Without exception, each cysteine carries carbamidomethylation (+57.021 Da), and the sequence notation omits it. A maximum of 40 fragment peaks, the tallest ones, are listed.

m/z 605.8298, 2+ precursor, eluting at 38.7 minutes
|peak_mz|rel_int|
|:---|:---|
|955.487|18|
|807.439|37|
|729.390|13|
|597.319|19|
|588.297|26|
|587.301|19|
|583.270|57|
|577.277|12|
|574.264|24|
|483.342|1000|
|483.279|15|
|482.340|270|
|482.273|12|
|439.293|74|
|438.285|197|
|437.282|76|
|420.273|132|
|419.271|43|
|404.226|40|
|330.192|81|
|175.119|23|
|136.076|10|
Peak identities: 175.12 y(1) +R, 404.23 y(3) +TQ, 729.39 y(6) +PID, 955.49 y(8) +PE, 482.27 b(4), 807.44 b(7) +PID, 597.32 prec-NH3^2+
Matches:
1) RVPEPIDTQR (probable, 90%)
Modifications: none; Theoretical neutral mass: 1209.6466 Da; Error: -1.3 ppm; Matched intensity: 7%; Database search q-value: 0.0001

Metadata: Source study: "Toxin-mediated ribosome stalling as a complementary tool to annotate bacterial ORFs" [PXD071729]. The sample is from Mycobacterium tuberculosis H37Rv. The enzyme used for digestion was trypsin. Measured on Orbitrap Eclipse.